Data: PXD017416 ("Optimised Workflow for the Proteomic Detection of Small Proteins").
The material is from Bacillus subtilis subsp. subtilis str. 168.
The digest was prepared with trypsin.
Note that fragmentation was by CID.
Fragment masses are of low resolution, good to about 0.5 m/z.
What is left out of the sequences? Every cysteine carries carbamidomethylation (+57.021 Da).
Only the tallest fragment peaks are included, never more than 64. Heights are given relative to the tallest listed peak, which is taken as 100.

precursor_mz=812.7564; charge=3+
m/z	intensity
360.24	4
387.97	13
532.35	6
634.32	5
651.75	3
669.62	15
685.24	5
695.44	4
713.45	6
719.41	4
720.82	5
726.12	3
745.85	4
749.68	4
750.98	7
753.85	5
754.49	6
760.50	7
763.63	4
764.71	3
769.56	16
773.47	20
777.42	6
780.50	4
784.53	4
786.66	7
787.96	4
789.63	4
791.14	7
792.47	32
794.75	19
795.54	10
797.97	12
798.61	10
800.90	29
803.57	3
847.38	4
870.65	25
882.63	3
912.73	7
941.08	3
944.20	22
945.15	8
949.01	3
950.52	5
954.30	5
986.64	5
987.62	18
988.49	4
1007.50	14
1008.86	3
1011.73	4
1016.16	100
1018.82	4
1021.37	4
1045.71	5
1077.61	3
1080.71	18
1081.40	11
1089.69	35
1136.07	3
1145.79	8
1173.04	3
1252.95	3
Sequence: [+43.0058]-GGTFGSFTTSIGLRVYDFLAGVK
Est. probability: 85%
Elemental formula: C112H170N28O33
Explained intensity: 49%
Backbone bonds with an ion: 13 of 22
Observed mass: 2435.247 Da
Peak identities: y7 749.68; y8 912.73; y9 1011.73; y12^2 669.62; y13^2 726.12; y14^2 769.56; y16^2 870.65; y17^2 944.20; y18^2 987.62; y19^2 1016.16; y20^2 1089.69; b8 798.61; b10 986.64; b22^2 1145.79; y19-H2O^2 1007.50; y20-H2O^2 1080.71; b8-H2O 780.50